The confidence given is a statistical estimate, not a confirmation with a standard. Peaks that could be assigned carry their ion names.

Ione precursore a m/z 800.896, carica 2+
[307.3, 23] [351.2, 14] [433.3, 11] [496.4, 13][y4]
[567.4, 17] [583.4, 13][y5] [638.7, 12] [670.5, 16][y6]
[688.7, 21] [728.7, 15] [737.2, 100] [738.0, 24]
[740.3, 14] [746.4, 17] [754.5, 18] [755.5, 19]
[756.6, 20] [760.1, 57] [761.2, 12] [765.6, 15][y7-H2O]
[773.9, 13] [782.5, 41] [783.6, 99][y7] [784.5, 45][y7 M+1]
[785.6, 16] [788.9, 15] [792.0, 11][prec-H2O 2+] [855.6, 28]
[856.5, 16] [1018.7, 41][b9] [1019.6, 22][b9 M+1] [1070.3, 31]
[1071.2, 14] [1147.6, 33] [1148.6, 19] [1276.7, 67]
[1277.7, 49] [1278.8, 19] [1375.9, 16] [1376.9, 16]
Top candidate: [Acetyl]-MRSSASRLSSFSSR, probability 0.90
Formula: C64H109N23O23S; Explained intensity: 26%; Organism: Homo sapiens; Neutral mass: 1599.777 Da; Stretches of unproven order: M1-R7, F11-R14

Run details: Biological source: Homo sapiens. Recorded for this sample: material: carotid atherosclerotic plaque tissue; clinical group: carotid atherosclerosis; method: SDS-PAGE in-gel tryptic digest, label-free LC-MS/MS; fraction: gel band 7. Digestion of the proteins employed trypsin. Peptides were fragmented with CID. Fragment masses are of low resolution, good to about 0.5 m/z.